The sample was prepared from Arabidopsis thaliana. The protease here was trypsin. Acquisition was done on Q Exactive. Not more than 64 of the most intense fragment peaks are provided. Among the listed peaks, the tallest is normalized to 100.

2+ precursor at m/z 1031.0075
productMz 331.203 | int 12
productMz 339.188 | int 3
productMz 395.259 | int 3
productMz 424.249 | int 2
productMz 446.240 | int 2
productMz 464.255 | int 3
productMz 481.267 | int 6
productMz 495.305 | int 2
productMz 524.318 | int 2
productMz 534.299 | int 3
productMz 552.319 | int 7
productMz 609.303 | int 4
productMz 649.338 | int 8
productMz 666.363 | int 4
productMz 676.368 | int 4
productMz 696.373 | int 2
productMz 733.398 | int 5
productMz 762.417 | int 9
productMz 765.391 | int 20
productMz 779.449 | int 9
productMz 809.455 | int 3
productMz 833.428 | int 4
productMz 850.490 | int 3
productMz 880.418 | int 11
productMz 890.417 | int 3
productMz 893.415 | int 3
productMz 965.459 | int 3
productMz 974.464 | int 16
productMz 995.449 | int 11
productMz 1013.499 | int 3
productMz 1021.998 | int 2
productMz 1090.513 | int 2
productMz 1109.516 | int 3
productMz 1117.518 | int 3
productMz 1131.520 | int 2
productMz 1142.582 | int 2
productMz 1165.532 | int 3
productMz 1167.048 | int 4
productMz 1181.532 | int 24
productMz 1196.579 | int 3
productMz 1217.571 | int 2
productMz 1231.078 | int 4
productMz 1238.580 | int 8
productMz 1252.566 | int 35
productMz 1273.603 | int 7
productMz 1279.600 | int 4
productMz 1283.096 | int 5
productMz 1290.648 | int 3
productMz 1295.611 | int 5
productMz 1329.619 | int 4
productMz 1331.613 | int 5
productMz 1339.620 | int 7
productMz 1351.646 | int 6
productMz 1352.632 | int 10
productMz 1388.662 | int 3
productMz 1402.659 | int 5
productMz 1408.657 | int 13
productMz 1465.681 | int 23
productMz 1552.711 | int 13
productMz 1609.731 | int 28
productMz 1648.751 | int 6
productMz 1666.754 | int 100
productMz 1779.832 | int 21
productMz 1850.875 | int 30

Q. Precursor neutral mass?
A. With 1.00728 as the proton mass, (m/z − 1.00728) × 2 = 2060.000 Da.

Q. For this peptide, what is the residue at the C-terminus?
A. Arginine, i.e. R.

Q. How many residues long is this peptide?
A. 21 residues.

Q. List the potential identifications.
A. LPAIGGSGGVAWDDGVYDGVR
Match probability: 99%

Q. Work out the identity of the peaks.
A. y4 (446.240) | y5 (609.303) | y7 (765.391) | b10 (809.455) | y8 (880.418) | y18^2 (890.417) | y20-H2O^2 (965.459) | y20^2 (974.464) | y9 (995.449) | p-H2O^2 (1021.998) | y10 (1181.532) | y11 (1252.566) | y12 (1351.646) | y13 (1408.657) | y14 (1465.681) | y15 (1552.711) | y16 (1609.731) | y17-H2O (1648.751) | y17 (1666.754) | y18 (1779.832) | y19 (1850.875)

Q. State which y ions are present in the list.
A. y4, y5, y7, y8, y9, y10, y11, y12, y13, y14, y15, y16, y17, y18, y19 and y20.

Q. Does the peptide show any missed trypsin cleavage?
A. The peptide contains none.

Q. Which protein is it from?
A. Jacalin-related lectin 23 (JAL23, O80948), residues 315 to 335 (shared; other genes: 2).